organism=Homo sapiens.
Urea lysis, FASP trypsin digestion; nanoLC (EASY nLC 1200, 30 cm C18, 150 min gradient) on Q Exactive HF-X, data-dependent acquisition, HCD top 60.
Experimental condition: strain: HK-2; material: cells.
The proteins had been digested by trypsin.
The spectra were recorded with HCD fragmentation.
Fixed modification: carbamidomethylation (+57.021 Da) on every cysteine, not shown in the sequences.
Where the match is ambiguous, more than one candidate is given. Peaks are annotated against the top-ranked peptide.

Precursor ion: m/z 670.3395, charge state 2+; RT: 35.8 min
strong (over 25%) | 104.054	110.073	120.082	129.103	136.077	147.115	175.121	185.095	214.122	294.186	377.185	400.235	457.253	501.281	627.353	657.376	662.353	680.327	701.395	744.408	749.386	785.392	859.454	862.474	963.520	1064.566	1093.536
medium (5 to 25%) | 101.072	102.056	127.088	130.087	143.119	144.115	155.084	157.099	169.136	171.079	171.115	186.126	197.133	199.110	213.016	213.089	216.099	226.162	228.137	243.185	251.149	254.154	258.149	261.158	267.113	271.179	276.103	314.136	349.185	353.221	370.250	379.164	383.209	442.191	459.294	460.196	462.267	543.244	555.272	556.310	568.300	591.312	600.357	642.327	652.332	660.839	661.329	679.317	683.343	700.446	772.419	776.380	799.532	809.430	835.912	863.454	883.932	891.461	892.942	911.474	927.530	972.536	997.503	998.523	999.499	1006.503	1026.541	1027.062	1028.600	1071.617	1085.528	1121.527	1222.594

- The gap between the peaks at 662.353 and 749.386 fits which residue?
  The match is serine (S): gap 87.033, residue mass 87.032.

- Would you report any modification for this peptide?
  None.

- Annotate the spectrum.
  749.386 = y7, 862.474 = y8, 104.054 = immonium M, 963.520 = y9, 662.353 = y6, 1064.566 = y10, 175.121 = y1, 591.312 = y5, 349.185 = y3, 462.267 = y4, 102.056 = immonium E, 661.329 = precursor-H2O++, 276.103 = b3

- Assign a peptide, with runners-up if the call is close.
  SGMTTLSAELSSR 0.99

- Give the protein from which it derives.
  Runt-related transcription factor 1 (RUNX1, Q01196), residues 281 to 293.

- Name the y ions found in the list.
  y1, y3, y4, y5, y6, y7, y8, y9 and y10.

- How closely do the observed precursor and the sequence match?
  The m/z calculates to 670.3297, so the error is +14.6 ppm.